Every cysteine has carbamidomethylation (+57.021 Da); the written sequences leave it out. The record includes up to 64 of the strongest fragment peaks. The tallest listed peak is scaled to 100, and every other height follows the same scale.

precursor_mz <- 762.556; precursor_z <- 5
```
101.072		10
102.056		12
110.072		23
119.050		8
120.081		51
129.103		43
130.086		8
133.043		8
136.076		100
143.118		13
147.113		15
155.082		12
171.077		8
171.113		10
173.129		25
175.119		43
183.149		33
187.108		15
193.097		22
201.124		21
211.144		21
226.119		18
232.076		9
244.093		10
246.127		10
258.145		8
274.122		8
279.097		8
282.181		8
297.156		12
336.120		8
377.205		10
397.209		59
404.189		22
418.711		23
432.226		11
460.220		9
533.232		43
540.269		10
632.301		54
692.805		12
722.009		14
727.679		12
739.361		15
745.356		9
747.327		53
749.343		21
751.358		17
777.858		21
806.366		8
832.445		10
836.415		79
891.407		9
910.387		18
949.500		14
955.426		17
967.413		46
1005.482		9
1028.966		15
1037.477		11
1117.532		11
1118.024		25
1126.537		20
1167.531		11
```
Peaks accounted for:
y(1) +R: 175.119
y(3) +ND: 404.189
y(4) +E: 533.232
y(5) +V: 632.301
y(6) +D: 747.327
y(7) +Y: 910.387
y(8) +G: 967.413
y(10) +SL: 1167.531
b(13)(2+): 692.805
b(14)(2+) +L: 749.343
b(15)(2+) +G: 777.858
b(18)(2+) +PEE: 955.426
b(19)(2+) +F: 1028.966
int(LG-CO): 143.118
int(GP): 155.082
int(LG): 171.113
int(IS-CO): 173.129
int(IS): 201.124
int(AC): 232.076
int(EN): 244.093
int(CL-CO): 246.127
int(SLG): 258.145
int(CL): 274.122
int(YD): 279.097
int(GYD): 336.120
int(LGPE): 397.209
Imm-E: 102.056
Imm-H: 110.072
Imm-F: 120.081
Imm-C(cam): 133.043
Imm-Y: 136.076
Peptide candidates:
* ASFNHFDKDHGGALGPEEFKACLISLGYDVENDR (high, 90%)
Formula: C167H246N46O55S
Theoretical neutral mass: 3807.7587 Da
Bonds covered: 13 of 33
Source protein: Alpha-actinin-4 (ACTN4, O43707)
Protein's organism: Homo sapiens

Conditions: The specimen is from Homo sapiens. Experimental condition: material: peripheral blood mononuclear cells; treatment: untreated control; extract: nuclear proteins; method: Q Exactive LC-MS/MS. Proteins were proteolysed with trypsin. Dissociation method: HCD.